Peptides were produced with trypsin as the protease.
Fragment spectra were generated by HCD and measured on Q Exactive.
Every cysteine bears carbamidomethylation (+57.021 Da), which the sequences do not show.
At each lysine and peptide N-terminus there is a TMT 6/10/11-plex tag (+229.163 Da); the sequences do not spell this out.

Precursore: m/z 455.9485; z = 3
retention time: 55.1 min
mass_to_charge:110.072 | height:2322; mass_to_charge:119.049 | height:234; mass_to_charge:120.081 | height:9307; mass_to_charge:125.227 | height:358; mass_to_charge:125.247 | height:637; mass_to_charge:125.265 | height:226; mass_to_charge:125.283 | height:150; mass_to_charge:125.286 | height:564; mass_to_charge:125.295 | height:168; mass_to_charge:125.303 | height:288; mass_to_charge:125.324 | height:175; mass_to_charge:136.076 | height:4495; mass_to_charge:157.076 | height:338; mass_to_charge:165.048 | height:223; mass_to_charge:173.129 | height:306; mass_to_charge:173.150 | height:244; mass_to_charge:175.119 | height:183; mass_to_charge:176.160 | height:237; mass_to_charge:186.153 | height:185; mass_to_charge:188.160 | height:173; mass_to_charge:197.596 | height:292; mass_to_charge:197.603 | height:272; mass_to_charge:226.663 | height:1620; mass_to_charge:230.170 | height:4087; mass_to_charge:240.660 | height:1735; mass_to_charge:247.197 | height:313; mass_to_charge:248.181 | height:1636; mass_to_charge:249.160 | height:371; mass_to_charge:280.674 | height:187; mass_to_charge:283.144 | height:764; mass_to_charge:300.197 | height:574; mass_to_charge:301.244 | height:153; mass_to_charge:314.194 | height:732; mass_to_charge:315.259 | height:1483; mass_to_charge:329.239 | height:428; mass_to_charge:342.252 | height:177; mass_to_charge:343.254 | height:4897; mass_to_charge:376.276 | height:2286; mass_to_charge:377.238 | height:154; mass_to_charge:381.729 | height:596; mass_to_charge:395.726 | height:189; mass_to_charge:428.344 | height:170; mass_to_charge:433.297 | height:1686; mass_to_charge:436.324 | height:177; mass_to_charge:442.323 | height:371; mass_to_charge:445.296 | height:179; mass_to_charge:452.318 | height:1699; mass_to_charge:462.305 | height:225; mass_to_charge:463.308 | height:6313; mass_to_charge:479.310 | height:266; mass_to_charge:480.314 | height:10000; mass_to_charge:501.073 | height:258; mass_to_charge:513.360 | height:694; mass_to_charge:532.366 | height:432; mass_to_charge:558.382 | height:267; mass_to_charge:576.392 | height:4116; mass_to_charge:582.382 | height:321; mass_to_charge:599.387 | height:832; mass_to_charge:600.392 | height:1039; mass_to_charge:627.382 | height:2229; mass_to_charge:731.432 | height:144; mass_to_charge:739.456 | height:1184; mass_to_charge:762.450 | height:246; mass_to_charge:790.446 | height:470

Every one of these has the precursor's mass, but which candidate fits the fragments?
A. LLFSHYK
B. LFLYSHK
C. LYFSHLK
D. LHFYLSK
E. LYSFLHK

Candidate D, LHFYLSK. b and y ions matched: 2 for A, 2 for B, 2 for C, 11 for D and 2 for E.

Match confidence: 99%
Peak identities: 376.28 (y1); 463.31 (y2); 576.39 (y3); 739.46 (y4); 343.25 (b1); 480.31 (b2); 240.66 (b2 2+); 627.38 (b3); 314.19 (b3 2+); 790.45 (b4); 395.73 (b4 2+); 445.30 (y2-H2O); 558.38 (y3-H2O); 462.31 (b2-H2O); 315.26 (a1); 452.32 (a2); 599.39 (a3); 762.45 (a4); 110.07 (H immonium); 120.08 (F immonium); 136.08 (Y immonium); 230.17 (whole tag)